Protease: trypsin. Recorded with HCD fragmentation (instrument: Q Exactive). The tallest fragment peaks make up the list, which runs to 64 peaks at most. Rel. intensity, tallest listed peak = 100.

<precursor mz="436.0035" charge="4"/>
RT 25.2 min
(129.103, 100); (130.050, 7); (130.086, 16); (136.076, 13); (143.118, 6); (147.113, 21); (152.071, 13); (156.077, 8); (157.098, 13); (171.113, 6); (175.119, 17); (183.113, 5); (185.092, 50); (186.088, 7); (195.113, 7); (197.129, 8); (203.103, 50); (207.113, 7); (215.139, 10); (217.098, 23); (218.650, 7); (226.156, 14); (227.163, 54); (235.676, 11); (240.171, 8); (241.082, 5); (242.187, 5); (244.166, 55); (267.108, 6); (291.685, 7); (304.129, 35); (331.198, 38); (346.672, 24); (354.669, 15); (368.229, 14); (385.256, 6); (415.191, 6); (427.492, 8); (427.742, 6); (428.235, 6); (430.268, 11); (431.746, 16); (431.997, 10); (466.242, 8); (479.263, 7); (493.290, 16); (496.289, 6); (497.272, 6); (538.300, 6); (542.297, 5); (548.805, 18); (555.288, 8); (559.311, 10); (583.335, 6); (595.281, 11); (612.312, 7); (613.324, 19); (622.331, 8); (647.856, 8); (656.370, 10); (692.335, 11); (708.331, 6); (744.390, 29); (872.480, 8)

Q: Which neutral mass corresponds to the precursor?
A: From (m/z − 1.00728) × 4 we get 1739.985 Da.

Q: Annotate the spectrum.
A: 147.113 [y1 +K]; 244.166 [y2 +P]; 331.198 [y3 +S]; 430.268 [y4 +V]; 559.311 [y5 +E]; 744.390 [y7 +GQ]; 872.480 [y8 +K]; 493.290 [y9^2 +L]; 622.331 [y11^2 +EE]; 538.300 [y14^3 +KQI]; 129.103 [b2^2 +KK]; 385.256 [b3 +Q]; 656.370 [b11^2]; 130.086 [y1-NH3]; 226.156 [y2-H2O]; 157.098 [y3-H2O^2]; 427.742 [y8-H2O^2]; 428.235 [y8-NH3^2]; 548.805 [y10-H2O^2]; 613.324 [y11-H2O^2]; 240.171 [b2-NH3]; 368.229 [b3-NH3]; 583.335 [b10-NH3^2]; 647.856 [b11-NH3^2]; 431.746 [prec-NH3^4]; 185.092 [int(SP)]; 186.088 [int(GQ)]; 242.187 [int(LK)]; 431.997 [prec-NH3^4 M+1]

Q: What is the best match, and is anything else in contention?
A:
1. KKQIEELKGQEVSPK - 0.99

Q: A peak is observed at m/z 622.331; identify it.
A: The peak at m/z 622.331 comes from y11^2, that is, the last 11 residues (EELKGQEVSPK), charge 2+.

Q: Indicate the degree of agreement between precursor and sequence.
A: Calculated m/z: 436.0018; error: +3.9 ppm.

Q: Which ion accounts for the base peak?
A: m/z: 129.103 | Ion: b2^2 | Description: the first 2 residues (KK), charge 2+